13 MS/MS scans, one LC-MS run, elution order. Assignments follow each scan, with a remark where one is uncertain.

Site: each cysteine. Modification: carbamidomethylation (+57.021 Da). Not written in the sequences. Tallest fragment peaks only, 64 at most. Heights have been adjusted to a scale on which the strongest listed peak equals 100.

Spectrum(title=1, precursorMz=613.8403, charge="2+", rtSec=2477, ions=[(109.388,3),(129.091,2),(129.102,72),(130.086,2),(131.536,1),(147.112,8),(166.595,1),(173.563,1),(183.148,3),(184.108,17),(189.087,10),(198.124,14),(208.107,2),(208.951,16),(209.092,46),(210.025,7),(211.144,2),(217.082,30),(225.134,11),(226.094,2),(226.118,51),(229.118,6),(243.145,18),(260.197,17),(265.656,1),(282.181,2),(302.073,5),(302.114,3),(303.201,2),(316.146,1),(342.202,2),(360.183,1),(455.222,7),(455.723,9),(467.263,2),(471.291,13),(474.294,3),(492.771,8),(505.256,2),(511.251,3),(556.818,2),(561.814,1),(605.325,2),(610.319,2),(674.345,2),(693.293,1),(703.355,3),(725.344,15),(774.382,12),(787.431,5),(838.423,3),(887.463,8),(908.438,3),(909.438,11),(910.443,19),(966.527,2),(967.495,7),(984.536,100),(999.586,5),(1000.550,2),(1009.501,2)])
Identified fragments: 147.112 y1 +K; 260.197 y2 +L; 474.294 y4 +VD; 703.355 y6 +ND; 984.536 y9 +PLA; 492.771 y9^2; 556.818 y10^2 +K; 243.145 b2 +NK; 129.102 y1-H2O; 130.086 y1-NH3; 966.527 y9-H2O; 225.134 b2-H2O; 226.118 b2-NH3; 605.325 parent-NH3^2; 282.181 internal PLA; 511.251 internal PLAND; 610.319 internal PLANDV
Sequence: NKPLANDVDLK [99%]
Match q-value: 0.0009; Taxon: Liquorilactobacillus hordei

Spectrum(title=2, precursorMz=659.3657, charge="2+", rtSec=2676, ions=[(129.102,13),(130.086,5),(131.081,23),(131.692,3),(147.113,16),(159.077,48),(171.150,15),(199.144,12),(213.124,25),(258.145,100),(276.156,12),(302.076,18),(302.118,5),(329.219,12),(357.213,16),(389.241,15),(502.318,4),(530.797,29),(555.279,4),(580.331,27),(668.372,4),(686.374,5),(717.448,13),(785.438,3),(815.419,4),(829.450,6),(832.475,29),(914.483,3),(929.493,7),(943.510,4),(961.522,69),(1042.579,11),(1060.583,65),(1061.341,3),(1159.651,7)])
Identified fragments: 147.113 y1 +K; 276.156 y2 +E; 389.241 y3 +I; 502.318 y4 +I; 717.448 y6 +SK; 832.475 y7 +D; 961.522 y8 +E; 1060.583 y9 +V; 530.797 y9^2; 1159.651 y10 +V; 580.331 y10^2; 159.077 b2 +SA; 258.145 b3 +V; 357.213 b4 +V; 929.493 b9; 1042.579 b10 +I; 129.102 y1-H2O; 130.086 y1-NH3; 943.510 y8-H2O; 131.081 a2; 329.219 a4; 171.150 internal VV-CO; 199.144 internal VV
Sequence: SAVVEDSKIIEK [99%]
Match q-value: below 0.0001; Taxon: Liquorilactobacillus hordei

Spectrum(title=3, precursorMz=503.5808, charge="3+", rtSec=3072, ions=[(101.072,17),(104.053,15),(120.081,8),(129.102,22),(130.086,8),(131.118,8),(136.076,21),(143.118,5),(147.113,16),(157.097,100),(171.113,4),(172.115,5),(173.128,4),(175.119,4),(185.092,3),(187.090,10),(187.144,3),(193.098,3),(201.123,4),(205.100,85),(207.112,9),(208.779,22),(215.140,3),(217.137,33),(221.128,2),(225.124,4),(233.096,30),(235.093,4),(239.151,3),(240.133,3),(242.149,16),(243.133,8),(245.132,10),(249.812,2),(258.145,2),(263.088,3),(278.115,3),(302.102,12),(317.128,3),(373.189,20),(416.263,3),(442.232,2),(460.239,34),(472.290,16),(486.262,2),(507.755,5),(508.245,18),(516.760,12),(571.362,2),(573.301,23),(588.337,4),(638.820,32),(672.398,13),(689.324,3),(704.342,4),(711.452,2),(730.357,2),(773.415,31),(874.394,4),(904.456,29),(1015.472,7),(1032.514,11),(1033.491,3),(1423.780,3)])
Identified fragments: 147.113 y1 +K; 460.239 y4 +PSE; 588.337 y5 +K; 773.415 y7 +GQ; 904.456 y8 +M; 1032.514 y9 +Q; 516.760 y9^2; 573.301 y10^2 +L; 638.820 y11^2 +M; 704.342 y12^2 +M; 233.096 b2 +TM; 129.102 y1-H2O; 130.086 y1-NH3; 258.145 y2-H2O; 442.232 y4-H2O; 507.755 y9-H2O^2; 508.245 y9-NH3^2; 205.100 a2; 157.097 internal PS-CO; 185.092 internal PS; 217.137 internal ML-CO; 235.093 internal MM-CO; 242.149 internal LQ; 245.132 internal ML; 263.088 internal MM; 317.128 internal QMG; 373.189 internal MLQ; 101.072 imm Q; 104.053 imm M
Sequence: TMMLQMGQKPSEK [99%]
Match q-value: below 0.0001; Taxon: Liquorilactobacillus hordei

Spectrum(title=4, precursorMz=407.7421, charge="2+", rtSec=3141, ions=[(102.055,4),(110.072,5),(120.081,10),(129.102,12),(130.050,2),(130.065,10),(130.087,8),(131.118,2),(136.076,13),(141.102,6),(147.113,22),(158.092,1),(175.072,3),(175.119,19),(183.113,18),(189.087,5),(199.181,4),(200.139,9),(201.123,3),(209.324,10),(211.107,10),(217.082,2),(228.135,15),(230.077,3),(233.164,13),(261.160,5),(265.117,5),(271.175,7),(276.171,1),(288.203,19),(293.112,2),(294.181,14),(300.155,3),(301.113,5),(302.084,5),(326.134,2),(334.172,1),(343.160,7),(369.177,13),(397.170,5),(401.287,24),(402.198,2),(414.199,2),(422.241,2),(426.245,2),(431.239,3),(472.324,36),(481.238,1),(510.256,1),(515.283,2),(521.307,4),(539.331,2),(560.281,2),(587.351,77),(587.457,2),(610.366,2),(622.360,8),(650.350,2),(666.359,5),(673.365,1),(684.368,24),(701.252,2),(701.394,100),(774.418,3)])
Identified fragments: 175.119 y1 +R; 288.203 y2 +L; 401.287 y3 +I; 472.324 y4 +A; 587.351 y5 +D; 294.181 y5^2; 701.394 y6 +N; 228.135 b2 +IN; 343.160 b3 +D; 414.199 b4 +A; 158.092 y1-NH3; 271.175 y2-NH3; 684.368 y6-NH3; 211.107 b2-NH3; 326.134 b3-NH3; 397.170 b4-NH3; 510.256 b5-NH3; 622.360 b6-H2O; 200.139 a2; 230.077 internal ND; 300.155 internal DAI; 301.113 internal NDA
Sequence: INDAILR [99%]
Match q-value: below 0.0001; Taxon: Liquorilactobacillus hordei

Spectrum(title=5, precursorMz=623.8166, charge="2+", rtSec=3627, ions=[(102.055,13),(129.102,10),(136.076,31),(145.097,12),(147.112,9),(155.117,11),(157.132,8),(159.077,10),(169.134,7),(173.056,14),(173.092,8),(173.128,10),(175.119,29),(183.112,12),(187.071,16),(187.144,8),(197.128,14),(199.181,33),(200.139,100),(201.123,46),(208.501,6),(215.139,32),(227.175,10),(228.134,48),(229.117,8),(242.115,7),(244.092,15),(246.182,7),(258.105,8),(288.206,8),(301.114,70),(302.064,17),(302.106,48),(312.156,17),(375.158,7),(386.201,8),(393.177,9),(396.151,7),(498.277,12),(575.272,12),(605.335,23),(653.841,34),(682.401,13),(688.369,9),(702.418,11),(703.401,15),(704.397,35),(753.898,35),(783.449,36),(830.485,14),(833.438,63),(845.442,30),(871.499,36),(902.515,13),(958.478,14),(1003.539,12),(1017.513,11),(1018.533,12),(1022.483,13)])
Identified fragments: 175.119 y1 +R; 288.206 y2 +I; 605.335 y5 +TES; 704.397 y6 +V; 833.438 y7 +E; 187.071 b2 +GE; 301.114 b3 +N; 159.077 a2; 102.055 imm E
Sequence: GENIEVTESIR [99%]
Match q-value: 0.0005; Taxon: Liquorilactobacillus hordei

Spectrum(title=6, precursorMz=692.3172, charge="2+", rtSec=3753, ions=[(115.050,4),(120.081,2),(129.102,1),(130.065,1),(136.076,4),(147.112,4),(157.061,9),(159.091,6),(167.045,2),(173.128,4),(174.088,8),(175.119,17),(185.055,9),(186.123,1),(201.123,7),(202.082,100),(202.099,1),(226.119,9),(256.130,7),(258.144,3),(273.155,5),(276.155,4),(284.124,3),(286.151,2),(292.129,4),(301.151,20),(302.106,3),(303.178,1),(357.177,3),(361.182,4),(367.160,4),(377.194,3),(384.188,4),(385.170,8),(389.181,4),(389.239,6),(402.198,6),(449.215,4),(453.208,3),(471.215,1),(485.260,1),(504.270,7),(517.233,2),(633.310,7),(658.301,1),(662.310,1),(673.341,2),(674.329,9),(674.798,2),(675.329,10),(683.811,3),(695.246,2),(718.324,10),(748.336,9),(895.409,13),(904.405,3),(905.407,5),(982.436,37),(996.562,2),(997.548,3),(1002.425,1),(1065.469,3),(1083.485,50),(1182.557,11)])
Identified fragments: 147.112 y1 +K; 276.155 y2 +E; 389.239 y3 +L; 504.270 y4 +D; 633.310 y5 +E; 748.336 y6 +D; 895.409 y7 +F; 982.436 y8 +S; 1083.485 y9 +T; 1182.557 y10 +V; 202.082 b2 +SN; 301.151 b3 +V; 402.198 b4 +T; 129.102 y1-H2O; 258.144 y2-H2O; 1065.469 y9-H2O; 185.055 b2-NH3; 284.124 b3-NH3; 384.188 b4-H2O; 385.170 b4-NH3; 471.215 b5-H2O; 174.088 a2; 273.155 a3; 683.811 parent-NH3^2; 173.128 internal VT-CO; 201.123 internal VT; 120.081 imm F
Sequence: SNVTSFDEDLEK [99%]
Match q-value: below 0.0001; Taxon: Liquorilactobacillus hordei

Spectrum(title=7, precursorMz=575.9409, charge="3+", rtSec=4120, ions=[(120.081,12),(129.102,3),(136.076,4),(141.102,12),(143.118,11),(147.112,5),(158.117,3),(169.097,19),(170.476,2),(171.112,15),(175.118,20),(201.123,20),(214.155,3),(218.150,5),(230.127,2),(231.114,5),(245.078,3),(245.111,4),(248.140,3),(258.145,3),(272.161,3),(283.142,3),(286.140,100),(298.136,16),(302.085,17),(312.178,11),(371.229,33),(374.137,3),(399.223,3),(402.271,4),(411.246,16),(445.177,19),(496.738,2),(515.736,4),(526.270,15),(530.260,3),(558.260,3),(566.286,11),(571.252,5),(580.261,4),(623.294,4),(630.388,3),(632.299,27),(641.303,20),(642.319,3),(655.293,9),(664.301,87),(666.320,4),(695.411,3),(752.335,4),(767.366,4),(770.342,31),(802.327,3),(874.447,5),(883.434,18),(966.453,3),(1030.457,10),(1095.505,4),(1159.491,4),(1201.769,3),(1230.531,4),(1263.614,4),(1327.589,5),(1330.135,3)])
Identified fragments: 175.118 y1 +R; 312.178 y2 +H; 411.246 y3 +V; 526.270 y4 +D; 641.303 y5 +D; 770.342 y6 +E; 883.434 y7 +I; 1030.457 y8 +M(ox); 515.736 y8^2; 1159.491 y9 +E; 580.261 y9^2; 1230.531 y10 +A; 1327.589 y11 +P; 664.301 y11^2; 171.112 b2 +IG; 286.140 b3 +D; 399.223 b4 +I; 623.294 y5-H2O; 752.335 y6-H2O; 1095.505 y9-CH4SO; 571.252 y9-H2O^2; 632.299 y11-CH4SO^2; 655.293 y11-H2O^2; 143.118 a2; 258.145 a3; 371.229 a4; 141.102 internal PA-CO; 169.097 internal PA; 245.078 internal ED; 445.177 internal PAEM(ox); 558.260 internal PAEM(ox)I
Sequence: IGDIPAEM(ox)IEDDVHR [99%]
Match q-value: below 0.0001; Taxon: Liquorilactobacillus hordei

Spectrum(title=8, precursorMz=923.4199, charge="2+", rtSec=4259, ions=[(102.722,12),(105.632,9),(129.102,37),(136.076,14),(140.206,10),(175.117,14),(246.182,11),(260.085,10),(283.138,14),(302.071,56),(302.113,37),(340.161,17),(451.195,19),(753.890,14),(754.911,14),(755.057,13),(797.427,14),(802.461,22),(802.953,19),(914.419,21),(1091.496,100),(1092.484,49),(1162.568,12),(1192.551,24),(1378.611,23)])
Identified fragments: 175.117 y1 +R; 1091.496 y9; 1192.551 y10 +T; 1378.611 y11 +W; 283.138 b3 +QGP; 340.161 b4 +G; 451.195 b5-NH3; 914.419 parent-H2O^2; 136.076 imm Y
Sequence: QGPGQWTPNGCPDYLR [90%]
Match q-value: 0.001; Taxon: Liquorilactobacillus hordei

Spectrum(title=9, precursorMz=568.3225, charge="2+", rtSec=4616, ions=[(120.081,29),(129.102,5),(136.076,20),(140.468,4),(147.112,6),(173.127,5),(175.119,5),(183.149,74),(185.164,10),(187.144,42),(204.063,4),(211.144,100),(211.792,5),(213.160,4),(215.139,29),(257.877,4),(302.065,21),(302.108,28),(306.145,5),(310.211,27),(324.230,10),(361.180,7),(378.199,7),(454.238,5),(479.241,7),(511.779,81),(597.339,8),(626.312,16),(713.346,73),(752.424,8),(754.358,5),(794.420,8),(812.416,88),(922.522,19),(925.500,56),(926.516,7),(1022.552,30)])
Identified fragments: 147.112 y1 +K; 812.416 y7; 925.500 y8 +L; 1022.552 y9 +P; 511.779 y9^2; 211.144 b2 +LP; 324.230 b3 +L; 129.102 y1-H2O; 183.149 a2; 136.076 imm Y
Sequence: LPLSAYDTKK [90%]
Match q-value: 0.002; Taxon: Saccharomyces cerevisiae

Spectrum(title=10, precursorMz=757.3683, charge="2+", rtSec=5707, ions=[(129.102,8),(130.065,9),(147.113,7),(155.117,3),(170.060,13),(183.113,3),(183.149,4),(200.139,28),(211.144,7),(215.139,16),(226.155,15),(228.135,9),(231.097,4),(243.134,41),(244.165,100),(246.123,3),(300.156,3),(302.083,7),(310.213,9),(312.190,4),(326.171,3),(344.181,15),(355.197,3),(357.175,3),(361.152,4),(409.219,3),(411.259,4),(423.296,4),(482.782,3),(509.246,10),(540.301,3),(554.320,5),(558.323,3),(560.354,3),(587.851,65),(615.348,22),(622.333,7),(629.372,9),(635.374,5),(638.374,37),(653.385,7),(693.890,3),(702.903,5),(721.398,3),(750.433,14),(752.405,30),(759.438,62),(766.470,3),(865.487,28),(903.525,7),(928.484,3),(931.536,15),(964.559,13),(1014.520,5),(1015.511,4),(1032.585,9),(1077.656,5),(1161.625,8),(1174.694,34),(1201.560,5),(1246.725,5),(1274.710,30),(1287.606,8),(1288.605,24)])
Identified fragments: 409.219 y3 +FSR; 228.135 b2 +NI; 200.139 a2
Sequence: NISGESFQELFSR [60%]; or another sequence or form [40%]

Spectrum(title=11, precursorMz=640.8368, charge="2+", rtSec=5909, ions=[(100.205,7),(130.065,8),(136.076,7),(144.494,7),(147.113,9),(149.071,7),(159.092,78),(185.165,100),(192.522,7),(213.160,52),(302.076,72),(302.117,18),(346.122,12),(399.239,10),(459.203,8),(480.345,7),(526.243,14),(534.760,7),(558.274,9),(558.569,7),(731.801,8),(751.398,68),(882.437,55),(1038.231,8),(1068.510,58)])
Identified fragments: 147.113 y1 +K; 751.398 y7; 882.437 y8 +M; 1068.510 y9 +W; 534.760 y9^2; 213.160 b2 +LV; 399.239 b3 +W; 526.243 y9-NH3^2; 185.165 a2; 159.092 imm W
Sequence: LVWMGGTFLEK [90%]
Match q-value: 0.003; Taxon: Liquorilactobacillus hordei

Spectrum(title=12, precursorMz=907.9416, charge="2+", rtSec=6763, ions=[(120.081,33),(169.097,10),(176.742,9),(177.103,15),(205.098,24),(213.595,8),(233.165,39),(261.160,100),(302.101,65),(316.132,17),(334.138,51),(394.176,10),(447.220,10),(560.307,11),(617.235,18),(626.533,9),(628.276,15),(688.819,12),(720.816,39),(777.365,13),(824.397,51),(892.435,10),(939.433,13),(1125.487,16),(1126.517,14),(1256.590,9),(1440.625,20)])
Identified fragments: 892.435 y7; 205.098 b2 +GF; 334.138 b3 +E; 447.220 b4 +I; 560.307 b5 +L; 777.365 y6-H2O; 316.132 b3-H2O; 177.103 a2; 120.081 imm F
Sequence: GFEILTDFPKDYQEL [90%]
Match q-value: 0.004; Taxon: Liquorilactobacillus hordei

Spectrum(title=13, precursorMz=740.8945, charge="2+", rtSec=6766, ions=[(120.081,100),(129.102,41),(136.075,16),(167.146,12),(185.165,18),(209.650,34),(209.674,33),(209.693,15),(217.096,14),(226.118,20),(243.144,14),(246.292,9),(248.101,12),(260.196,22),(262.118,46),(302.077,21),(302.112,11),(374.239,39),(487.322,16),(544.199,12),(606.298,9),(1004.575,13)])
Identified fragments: 260.196 y2 +KI; 374.239 y3 +N; 487.322 y4 +I; 1004.575 y8; 262.118 b2 +FN; 243.144 internal NK; 120.081 imm F
Sequence: FNNTFEQLINKI [90%]
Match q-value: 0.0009; Taxon: Liquorilactobacillus hordei

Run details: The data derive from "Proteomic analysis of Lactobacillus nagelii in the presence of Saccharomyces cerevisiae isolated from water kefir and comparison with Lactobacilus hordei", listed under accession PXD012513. Conditions of this sample: organism: Liquorilactobacillus hordei; strain: TMW 1.1822; material: whole culture cells; treatment: none (single culture); time: 10 hour; medium: water kefir medium. The protein sample was treated with trypsin for digestion. Note that the data were acquired on Q Exactive HF with HCD fragmentation.